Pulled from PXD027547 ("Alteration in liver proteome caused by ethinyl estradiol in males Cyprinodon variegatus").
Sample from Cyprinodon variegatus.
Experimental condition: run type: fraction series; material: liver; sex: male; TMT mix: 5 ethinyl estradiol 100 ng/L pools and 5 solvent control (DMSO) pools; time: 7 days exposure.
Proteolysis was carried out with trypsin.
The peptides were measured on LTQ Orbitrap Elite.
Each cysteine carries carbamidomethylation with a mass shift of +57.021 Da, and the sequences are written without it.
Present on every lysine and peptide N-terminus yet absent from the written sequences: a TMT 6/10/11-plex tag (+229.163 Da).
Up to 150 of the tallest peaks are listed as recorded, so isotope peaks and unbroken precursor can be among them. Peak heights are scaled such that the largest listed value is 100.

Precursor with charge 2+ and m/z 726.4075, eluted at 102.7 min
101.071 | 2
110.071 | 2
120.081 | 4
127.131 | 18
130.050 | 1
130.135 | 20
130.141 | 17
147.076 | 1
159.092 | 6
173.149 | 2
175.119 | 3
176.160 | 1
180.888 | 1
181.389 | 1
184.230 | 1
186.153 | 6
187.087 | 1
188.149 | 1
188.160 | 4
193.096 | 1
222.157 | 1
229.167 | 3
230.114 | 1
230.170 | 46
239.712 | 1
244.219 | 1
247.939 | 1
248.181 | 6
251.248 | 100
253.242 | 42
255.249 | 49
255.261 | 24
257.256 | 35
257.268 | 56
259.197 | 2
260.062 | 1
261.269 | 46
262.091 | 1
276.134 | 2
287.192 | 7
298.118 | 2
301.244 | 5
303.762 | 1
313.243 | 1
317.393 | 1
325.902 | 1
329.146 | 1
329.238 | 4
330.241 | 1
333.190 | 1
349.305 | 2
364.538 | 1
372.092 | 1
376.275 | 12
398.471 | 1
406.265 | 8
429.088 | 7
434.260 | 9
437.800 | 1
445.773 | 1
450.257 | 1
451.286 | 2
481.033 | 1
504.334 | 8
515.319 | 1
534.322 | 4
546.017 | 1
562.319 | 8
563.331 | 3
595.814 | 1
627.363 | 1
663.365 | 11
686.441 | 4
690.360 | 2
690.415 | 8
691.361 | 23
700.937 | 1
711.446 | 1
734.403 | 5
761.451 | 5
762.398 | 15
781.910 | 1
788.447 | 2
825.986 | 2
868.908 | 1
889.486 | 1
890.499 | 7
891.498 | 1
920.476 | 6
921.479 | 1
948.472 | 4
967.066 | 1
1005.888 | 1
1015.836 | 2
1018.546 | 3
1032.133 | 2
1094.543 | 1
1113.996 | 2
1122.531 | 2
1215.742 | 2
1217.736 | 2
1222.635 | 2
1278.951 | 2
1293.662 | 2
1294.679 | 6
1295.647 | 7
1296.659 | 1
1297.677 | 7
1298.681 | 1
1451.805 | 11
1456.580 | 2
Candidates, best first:
#1 GFQEAWQK | 0.99
Modifications: only the fixed ones
Calculated mass: 1450.7974 Da
Share of listed intensity explained: 34%
Bonds covered: 7 of 7
Peptide ends: one end was not made by the enzyme
Fragment annotation: 101.071 imm Q; 120.081 imm F; 127.131 reporter ion; 130.135 reporter ion; 130.141 reporter ion; 159.092 imm W; 230.170 whole tag; 259.197 a1; 287.192 b1; 376.275 y1; 406.265 a2; 434.260 b2; 504.334 y2; 534.322 a3; 562.319 b3; 663.365 a4; 690.415 y3; 691.361 b4; 734.403 a5; 761.451 y4; 762.398 b5; 890.499 y5; 891.498 y5 isotope; 948.472 b6; 1018.546 y6; 1451.805 precursor